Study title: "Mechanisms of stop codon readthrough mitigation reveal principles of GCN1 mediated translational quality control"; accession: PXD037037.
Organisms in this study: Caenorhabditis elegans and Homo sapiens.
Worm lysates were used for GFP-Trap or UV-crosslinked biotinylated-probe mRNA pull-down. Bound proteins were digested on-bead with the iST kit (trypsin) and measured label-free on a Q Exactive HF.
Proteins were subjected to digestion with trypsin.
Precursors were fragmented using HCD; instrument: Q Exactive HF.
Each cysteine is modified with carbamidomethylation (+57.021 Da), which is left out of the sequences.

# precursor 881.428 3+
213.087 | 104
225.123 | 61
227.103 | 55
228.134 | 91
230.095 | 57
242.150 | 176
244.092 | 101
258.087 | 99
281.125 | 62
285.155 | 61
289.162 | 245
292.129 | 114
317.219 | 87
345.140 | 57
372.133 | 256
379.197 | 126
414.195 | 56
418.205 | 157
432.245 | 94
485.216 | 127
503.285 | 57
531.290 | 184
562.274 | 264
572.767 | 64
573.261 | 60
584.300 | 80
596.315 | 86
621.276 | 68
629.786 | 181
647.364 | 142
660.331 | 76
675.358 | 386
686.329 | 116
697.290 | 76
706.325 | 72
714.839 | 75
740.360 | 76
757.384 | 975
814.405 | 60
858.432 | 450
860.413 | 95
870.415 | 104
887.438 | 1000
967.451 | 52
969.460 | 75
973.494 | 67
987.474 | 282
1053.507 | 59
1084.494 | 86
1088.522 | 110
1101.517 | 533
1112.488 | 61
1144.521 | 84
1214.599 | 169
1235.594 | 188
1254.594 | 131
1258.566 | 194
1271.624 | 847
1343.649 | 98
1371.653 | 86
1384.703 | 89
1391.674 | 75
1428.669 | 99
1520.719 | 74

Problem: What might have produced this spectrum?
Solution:
#1 YQNRIPDPCNIGLNETPEIENR - 0.99

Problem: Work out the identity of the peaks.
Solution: int PD = 213.087, int PE = 227.103, int NI = 228.134, int NE = 244.092, int NIG = 285.155, y2 = 289.162, b2 = 292.129, int NET = 345.140, int PCN = 372.133, y6^2 = 379.197, int GLNE = 414.195, y3 = 418.205, int PCNI = 485.216, y4 = 531.290, b4 = 562.274, b9^2 = 572.767, b10-17^2 = 621.276, b10^2 = 629.786, a5 = 647.364, y5 = 660.331, b5 = 675.358, b11^2 = 686.329, b12-17^2 = 706.325, b12^2 = 714.839, y6-17 = 740.360, y6 = 757.384, y7 = 858.432, b7-17 = 870.415, b7 = 887.438, y8-18 = 969.460, y8 = 987.474, y9-17 = 1084.494, y9 = 1101.517, b9 = 1144.521, y10 = 1214.599, y11-17 = 1254.594, b10 = 1258.566, y11 = 1271.624, a11 = 1343.649, b11 = 1371.653, y12 = 1384.703, b12 = 1428.669

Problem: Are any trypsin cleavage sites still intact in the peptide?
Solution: Missed sites: 1, after R4.

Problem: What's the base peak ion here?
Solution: The peak at m/z 887.438 belongs to b7, i.e. the first 7 residues (YQNRIPD), charge 1+.

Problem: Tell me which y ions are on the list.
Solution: y2, y3, y4, y5, y6, y7, y8, y9, y10, y11 and y12.